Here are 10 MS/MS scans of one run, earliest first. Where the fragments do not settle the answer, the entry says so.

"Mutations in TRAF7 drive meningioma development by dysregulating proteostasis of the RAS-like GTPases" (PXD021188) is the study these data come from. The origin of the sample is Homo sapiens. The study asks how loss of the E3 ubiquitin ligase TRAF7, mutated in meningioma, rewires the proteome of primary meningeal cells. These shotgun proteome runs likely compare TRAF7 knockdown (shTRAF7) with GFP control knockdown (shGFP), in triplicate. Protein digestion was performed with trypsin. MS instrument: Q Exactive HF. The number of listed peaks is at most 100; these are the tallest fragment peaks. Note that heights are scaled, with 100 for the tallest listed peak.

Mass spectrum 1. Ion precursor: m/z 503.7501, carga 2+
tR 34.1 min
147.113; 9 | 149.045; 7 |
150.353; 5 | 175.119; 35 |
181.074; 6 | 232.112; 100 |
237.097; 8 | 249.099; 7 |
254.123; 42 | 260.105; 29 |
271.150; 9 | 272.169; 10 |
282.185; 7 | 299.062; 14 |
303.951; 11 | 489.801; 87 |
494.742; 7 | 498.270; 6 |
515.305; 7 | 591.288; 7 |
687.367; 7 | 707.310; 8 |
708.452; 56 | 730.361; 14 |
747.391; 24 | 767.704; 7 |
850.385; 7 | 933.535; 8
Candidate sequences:
* C[Carbamidomethyl]VMTSRPR	0.70
* anything else	0.30
Annotation: 175.119 y1, 272.169 y2, 515.305 y4, 747.391 y6, 260.105 b2, 730.361 y6-17, 232.112 a2, 494.742 precursor-18^2

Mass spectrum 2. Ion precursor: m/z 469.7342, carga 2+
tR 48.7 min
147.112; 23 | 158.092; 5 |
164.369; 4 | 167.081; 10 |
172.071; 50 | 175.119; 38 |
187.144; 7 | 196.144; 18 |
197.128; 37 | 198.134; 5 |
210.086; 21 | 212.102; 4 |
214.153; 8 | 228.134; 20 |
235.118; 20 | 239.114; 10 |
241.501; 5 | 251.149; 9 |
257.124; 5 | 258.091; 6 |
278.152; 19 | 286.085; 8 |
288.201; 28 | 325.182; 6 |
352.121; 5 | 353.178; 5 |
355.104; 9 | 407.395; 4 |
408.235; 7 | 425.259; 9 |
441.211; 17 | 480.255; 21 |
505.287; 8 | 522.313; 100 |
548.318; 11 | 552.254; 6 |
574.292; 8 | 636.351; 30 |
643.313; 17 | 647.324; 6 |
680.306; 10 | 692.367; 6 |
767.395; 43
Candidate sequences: not identified

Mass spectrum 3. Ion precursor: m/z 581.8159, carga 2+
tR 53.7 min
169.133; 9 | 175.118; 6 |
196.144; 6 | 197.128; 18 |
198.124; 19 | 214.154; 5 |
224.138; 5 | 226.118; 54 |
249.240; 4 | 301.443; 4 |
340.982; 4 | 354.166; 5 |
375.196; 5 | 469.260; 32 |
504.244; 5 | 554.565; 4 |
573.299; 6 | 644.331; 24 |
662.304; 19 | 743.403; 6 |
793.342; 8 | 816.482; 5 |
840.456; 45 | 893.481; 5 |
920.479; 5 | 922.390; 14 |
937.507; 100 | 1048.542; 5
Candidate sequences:
* PQPPVAEATPR	0.90
Annotation: 175.118 y1, 573.299 y5, 644.331 y6, 743.403 y7, 840.456 y8, 937.507 y9, 469.260 y9^2, 226.118 b2, 920.479 y9-17, 1048.542 y10-17, 198.124 a2, 169.133 int PV-28, 197.128 int PV

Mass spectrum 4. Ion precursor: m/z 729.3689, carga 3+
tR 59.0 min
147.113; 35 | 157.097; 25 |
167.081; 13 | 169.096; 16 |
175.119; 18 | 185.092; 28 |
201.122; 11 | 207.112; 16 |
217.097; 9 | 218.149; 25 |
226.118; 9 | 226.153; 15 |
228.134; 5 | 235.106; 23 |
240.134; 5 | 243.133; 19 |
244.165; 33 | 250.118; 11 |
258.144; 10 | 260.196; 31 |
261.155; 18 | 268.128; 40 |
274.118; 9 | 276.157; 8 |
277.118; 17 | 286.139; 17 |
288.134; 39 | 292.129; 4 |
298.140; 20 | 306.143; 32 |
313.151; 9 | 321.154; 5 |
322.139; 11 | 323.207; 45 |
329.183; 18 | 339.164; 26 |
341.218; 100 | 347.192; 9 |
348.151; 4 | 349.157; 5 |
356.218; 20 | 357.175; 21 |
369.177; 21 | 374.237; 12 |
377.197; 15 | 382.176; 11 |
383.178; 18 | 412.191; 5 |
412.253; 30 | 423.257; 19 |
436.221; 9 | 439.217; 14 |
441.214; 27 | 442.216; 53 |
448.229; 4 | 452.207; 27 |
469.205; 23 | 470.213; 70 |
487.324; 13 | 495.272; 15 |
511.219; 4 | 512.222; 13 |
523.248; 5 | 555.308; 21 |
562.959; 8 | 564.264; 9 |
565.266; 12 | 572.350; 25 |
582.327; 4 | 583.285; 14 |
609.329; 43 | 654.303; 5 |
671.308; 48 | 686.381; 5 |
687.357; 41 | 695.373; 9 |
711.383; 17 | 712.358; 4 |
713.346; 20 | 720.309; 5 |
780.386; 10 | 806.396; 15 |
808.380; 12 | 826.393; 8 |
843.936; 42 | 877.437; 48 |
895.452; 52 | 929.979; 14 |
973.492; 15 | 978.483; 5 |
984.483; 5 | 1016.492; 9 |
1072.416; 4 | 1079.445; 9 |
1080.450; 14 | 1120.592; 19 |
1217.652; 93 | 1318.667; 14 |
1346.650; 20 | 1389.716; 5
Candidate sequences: none found

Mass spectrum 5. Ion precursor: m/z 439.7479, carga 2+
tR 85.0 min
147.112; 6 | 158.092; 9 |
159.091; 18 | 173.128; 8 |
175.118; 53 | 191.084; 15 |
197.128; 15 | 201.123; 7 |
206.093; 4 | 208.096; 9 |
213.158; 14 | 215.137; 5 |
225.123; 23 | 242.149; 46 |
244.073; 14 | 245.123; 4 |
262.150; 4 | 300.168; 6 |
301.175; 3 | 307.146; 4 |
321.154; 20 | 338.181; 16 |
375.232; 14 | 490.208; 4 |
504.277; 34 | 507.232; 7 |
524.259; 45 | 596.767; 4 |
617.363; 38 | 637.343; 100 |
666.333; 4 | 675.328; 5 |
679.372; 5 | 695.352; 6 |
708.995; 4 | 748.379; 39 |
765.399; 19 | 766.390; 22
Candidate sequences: unknown

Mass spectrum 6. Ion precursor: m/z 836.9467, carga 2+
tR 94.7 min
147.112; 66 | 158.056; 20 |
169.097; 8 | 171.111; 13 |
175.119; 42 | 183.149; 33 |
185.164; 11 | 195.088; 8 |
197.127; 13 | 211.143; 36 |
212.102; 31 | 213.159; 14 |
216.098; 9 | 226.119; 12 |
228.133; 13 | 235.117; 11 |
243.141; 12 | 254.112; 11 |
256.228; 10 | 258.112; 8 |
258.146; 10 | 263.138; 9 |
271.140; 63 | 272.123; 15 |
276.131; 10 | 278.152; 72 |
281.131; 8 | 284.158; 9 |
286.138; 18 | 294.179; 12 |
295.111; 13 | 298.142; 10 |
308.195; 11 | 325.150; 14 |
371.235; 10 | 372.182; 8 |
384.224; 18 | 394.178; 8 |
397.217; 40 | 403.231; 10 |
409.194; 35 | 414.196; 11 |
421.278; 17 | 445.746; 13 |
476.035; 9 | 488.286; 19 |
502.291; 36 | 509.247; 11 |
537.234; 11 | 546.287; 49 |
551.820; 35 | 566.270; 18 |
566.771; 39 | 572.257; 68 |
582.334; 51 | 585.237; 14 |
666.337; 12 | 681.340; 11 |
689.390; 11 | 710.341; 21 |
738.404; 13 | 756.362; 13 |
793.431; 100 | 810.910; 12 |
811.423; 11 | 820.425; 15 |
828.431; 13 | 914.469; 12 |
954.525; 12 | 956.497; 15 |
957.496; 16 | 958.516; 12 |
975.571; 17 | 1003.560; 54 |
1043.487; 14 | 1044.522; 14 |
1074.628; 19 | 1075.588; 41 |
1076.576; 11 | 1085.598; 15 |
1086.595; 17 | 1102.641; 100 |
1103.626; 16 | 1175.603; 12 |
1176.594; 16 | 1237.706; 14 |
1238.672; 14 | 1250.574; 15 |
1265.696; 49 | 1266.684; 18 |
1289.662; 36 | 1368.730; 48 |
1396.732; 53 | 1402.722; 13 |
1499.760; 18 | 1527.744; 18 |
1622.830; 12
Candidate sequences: not identified

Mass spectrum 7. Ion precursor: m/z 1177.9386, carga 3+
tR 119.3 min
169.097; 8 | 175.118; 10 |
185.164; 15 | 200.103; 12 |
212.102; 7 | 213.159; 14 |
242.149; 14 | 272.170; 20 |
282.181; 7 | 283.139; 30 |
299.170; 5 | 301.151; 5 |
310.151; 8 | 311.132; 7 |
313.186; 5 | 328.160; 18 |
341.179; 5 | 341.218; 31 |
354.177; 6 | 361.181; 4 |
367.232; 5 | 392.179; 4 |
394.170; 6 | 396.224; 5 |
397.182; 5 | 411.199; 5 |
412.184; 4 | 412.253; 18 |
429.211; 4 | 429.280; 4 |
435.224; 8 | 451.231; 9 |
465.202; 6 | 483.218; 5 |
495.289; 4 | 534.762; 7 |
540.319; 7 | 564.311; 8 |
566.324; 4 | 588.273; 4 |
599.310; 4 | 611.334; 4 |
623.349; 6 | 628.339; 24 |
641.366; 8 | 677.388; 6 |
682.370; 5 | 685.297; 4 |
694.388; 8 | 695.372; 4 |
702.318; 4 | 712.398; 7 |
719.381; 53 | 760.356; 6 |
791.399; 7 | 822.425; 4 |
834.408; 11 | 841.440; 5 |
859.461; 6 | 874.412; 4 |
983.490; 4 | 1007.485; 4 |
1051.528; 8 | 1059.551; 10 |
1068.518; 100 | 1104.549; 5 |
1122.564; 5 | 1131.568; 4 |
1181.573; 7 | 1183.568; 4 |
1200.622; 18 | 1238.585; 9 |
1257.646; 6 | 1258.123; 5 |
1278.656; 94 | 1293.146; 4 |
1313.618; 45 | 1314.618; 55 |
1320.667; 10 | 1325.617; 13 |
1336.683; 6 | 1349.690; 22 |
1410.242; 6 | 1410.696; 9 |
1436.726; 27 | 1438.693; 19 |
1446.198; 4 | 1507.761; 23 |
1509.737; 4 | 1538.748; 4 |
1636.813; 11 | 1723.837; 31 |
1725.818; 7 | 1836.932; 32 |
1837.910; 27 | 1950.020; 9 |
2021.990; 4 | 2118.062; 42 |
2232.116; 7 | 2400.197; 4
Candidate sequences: no confident match

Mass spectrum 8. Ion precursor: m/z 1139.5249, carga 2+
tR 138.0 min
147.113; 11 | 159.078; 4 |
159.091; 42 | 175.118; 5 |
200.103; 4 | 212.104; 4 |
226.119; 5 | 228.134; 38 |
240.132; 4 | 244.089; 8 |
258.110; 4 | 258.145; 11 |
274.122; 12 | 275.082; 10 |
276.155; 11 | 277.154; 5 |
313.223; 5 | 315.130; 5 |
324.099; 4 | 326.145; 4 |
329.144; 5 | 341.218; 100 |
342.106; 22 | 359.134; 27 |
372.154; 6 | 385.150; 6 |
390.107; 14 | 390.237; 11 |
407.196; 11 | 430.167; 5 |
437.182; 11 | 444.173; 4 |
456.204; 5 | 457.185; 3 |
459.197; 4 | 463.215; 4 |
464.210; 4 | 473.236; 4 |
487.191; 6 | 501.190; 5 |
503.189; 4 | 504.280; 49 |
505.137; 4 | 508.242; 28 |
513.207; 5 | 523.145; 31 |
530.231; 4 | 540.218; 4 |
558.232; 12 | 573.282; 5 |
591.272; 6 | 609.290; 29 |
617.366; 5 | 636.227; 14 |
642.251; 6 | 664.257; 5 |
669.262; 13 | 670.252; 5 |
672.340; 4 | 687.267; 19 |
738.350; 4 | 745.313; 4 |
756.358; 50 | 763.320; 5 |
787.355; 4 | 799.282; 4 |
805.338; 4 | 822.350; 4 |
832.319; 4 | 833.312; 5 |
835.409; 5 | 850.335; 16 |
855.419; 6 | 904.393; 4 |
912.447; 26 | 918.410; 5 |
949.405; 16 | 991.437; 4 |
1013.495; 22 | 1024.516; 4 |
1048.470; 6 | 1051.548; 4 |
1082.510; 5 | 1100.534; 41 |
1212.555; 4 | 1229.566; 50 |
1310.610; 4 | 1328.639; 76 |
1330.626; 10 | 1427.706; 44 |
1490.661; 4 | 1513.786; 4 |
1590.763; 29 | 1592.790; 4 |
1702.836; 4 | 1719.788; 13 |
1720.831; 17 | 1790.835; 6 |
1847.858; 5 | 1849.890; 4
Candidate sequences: none found

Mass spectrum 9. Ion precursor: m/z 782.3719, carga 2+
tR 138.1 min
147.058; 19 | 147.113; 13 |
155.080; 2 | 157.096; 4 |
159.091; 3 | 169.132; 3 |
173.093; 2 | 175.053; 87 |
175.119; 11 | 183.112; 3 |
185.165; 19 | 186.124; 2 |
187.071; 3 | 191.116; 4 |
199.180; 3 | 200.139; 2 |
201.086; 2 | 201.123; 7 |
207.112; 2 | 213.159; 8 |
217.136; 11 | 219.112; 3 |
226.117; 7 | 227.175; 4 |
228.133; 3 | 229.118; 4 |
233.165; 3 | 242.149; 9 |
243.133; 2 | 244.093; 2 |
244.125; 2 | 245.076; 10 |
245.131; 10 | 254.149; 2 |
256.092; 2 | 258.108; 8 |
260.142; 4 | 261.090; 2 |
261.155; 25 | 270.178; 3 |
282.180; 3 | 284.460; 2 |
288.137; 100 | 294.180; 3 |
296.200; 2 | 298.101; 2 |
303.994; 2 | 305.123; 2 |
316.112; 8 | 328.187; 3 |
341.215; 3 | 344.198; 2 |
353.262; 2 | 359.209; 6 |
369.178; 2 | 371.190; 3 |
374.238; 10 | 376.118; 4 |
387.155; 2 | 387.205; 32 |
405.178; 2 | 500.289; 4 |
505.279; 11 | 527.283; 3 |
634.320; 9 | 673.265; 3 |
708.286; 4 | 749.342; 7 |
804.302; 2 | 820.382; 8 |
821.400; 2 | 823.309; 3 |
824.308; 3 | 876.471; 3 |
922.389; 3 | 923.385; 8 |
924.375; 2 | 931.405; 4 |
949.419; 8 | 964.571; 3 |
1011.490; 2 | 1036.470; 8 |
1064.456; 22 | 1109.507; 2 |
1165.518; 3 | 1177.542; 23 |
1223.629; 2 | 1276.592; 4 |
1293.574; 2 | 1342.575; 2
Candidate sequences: unknown

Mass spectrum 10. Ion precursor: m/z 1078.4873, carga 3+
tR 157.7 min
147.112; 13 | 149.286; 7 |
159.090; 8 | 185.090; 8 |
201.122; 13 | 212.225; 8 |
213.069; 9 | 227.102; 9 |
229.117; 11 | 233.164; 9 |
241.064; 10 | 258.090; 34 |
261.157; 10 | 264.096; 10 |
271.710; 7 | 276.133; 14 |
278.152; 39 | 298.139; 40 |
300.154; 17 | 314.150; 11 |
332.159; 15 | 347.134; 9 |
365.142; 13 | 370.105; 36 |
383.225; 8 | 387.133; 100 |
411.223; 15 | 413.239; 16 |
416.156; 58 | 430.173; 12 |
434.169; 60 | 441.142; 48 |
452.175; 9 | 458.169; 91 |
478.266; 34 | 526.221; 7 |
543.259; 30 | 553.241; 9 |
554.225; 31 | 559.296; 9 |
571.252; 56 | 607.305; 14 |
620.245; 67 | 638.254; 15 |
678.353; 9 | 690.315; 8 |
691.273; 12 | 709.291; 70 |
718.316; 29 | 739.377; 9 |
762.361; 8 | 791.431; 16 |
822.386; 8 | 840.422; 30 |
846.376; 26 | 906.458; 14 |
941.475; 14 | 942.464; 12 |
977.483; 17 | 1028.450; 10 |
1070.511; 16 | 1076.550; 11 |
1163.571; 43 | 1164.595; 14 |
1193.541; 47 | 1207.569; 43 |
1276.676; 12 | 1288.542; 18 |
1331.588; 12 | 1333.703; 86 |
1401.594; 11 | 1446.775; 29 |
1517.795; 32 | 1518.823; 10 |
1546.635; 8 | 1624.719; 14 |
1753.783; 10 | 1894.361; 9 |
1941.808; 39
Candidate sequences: no confident match